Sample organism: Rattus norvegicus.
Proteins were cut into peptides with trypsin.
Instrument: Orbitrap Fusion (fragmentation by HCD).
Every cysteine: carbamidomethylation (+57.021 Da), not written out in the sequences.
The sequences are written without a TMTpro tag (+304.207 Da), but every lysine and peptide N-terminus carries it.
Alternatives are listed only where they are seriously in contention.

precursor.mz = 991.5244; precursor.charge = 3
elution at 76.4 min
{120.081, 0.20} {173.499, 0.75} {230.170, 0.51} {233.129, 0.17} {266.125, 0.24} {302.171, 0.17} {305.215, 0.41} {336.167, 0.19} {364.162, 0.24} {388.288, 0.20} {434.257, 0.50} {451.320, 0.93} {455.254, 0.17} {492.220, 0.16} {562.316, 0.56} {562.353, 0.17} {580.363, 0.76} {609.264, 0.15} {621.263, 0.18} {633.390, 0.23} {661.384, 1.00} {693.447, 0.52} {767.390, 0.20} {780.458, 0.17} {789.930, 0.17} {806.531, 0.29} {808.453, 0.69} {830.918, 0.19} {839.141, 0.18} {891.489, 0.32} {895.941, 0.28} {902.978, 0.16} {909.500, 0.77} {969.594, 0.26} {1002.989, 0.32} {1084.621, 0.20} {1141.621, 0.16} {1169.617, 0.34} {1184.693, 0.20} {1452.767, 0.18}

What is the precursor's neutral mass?
2971.551 Da, the result of (m/z minus 1.00728) times 3.

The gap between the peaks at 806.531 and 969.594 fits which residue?
The gap equals 163.063 and corresponds to tyrosine (Y), which has a residue mass of 163.063.

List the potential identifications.
* EQVFTPYPEHQEVDYLIEK	confident, 99%

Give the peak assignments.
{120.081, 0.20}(imm F) {173.499, 0.75}(unassigned) {230.170, 0.51}(unassigned) {233.129, 0.17}(unassigned) {266.125, 0.24}(internal-HQ) {302.171, 0.17}(unassigned) {305.215, 0.41}(whole tag) {336.167, 0.19}(unassigned) {364.162, 0.24}(internal-PEH) {388.288, 0.20}(unassigned) {434.257, 0.50}(b(1)) {451.320, 0.93}(y(1)) {455.254, 0.17}(unassigned) {492.220, 0.16}(internal-PEHQ) {562.316, 0.56}(b(2)) {562.353, 0.17}(y(2)-H2O) {580.363, 0.76}(y(2)) {609.264, 0.15}(unassigned) {621.263, 0.18}(internal-PEHQE) {633.390, 0.23}(a(3)) {661.384, 1.00}(b(3)) {693.447, 0.52}(y(3)) {767.390, 0.20}(unassigned) {780.458, 0.17}(a(4)) {789.930, 0.17}(unassigned) {806.531, 0.29}(y(4)) {808.453, 0.69}(b(4)) {830.918, 0.19}(b(11)++) {839.141, 0.18}(unassigned) {891.489, 0.32}(b(5)-H2O) {895.941, 0.28}(unassigned) {902.978, 0.16}(unassigned) {909.500, 0.77}(b(5)) {969.594, 0.26}(y(5)) {1002.989, 0.32}(unassigned) {1084.621, 0.20}(y(6)) {1141.621, 0.16}(a(7)) {1169.617, 0.34}(b(7)) {1184.693, 0.20}(unassigned) {1452.767, 0.18}(unassigned)

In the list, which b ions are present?
b1, b2, b3, b4, b5, b7 and b11.